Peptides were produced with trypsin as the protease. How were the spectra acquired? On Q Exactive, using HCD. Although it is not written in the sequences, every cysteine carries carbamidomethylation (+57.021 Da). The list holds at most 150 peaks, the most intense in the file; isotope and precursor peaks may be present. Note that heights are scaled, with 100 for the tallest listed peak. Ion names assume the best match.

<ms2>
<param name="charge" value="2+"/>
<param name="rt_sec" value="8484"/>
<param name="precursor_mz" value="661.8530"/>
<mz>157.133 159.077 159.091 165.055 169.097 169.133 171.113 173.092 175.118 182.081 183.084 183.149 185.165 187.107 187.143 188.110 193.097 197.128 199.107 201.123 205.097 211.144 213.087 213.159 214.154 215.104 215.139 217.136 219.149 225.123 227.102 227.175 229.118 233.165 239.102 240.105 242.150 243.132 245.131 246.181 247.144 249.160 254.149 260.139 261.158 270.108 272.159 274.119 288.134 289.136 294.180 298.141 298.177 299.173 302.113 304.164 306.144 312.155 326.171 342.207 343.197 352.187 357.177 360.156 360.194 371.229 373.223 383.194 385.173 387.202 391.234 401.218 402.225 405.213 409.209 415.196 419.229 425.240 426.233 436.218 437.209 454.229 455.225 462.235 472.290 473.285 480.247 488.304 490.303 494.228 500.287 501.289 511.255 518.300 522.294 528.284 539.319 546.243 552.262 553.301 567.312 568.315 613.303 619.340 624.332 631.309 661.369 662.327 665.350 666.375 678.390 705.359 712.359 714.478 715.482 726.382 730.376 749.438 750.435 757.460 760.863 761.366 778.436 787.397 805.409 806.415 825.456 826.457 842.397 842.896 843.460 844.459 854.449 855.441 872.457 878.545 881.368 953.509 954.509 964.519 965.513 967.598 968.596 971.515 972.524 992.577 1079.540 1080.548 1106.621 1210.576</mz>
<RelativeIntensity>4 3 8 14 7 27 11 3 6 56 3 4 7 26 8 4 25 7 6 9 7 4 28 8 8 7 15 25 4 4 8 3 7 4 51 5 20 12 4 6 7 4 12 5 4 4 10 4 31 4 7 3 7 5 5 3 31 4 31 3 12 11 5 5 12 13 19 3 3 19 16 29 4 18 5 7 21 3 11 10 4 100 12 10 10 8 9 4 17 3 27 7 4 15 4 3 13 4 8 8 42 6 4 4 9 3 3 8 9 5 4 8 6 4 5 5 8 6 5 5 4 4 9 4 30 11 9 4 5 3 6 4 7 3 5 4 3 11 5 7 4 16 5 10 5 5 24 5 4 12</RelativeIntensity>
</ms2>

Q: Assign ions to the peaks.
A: 182.081 y1 +Y, 239.102 y2 +G, 352.187 y3 +I, 480.247 y4 +Q, 805.409 y7 +PDI, 205.097 b2 +FG, 306.144 b3 +T, 419.229 b4 +I, 518.300 b5 +V, 730.376 b7 +PD, 843.460 b8 +I, 971.515 b9 +Q, 462.235 y4-H2O, 787.397 y7-H2O, 288.134 b3-H2O, 401.218 b4-H2O, 500.287 b5-H2O, 712.359 b7-H2O, 825.456 b8-H2O, 953.509 b9-H2O, 391.234 a4, 490.303 a5, 254.149 int. GTI-H2O, 272.159 int. GTI, 299.173 int. QIG, 312.155 int. VPD, 326.171 int. PDI, 357.177 int. DIQ, 371.229 int. GTIV, 425.240 int. IVPD, 454.229 int. PDIQ, 567.312 int. PDIQI, 624.332 int. PDIQIG, 183.084 y1 M+1, 240.105 y2 M+1, 289.136 b3-H2O M+1, 402.225 b4-H2O M+1, 501.289 b5-H2O M+1, 568.315 int. PDIQI M+1, 806.415 y7 M+1, 826.457 b8-H2O M+1, 844.459 b8 M+1, 954.509 b9-H2O M+1, 972.524 b9 M+1

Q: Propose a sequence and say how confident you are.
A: FGTIVPDIQIGY (99%)

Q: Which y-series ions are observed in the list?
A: y1, y2, y3, y4 and y7.

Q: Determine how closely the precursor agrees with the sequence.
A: Calculated m/z 661.8532 implies an error of -0.3 ppm.

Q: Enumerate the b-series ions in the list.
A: b2, b3, b4, b5, b7, b8 and b9.